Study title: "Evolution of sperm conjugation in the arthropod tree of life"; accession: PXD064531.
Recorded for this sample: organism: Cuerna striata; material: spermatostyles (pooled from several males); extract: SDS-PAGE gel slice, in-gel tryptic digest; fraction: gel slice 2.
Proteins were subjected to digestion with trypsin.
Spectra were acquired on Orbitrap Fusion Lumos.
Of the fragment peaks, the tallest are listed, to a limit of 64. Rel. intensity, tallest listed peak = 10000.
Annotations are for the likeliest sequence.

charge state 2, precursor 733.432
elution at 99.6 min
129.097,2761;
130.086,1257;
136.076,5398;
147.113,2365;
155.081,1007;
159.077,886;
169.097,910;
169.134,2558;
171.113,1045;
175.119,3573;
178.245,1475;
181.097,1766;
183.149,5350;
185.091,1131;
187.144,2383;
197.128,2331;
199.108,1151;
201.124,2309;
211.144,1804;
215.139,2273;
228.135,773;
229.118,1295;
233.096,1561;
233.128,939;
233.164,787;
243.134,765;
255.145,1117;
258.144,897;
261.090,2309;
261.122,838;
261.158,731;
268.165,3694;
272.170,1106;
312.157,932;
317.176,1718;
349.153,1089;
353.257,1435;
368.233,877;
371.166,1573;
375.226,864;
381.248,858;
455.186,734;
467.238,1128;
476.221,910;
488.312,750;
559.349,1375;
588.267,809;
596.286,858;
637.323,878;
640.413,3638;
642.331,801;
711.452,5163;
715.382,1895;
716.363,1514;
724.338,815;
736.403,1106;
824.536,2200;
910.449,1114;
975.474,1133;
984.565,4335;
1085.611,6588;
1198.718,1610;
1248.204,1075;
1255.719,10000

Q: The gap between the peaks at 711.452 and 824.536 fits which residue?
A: Gap: 113.084 | Match: leucine or isoleucine (L/I) | Residue mass: 113.084

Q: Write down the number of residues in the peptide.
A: 14 amino acid residues.

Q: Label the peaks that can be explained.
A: 169.097 -> internal AP, 171.113 -> internal IG, 175.119 -> y1, 183.149 -> a2, 187.144 -> internal LT-CO, 197.128 -> internal LT-H2O, 211.144 -> b2, 215.139 -> internal LT, 268.165 -> b3, 353.257 -> a4, 381.248 -> b4, 640.413 -> y6, 642.331 -> b6, 711.452 -> y7, 824.536 -> y8, 984.565 -> y9, 1085.611 -> y10, 1255.719 -> y12

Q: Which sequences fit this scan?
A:
#1 PIGLTC[Carbamidomethyl]IAPILAAR | confident, 99%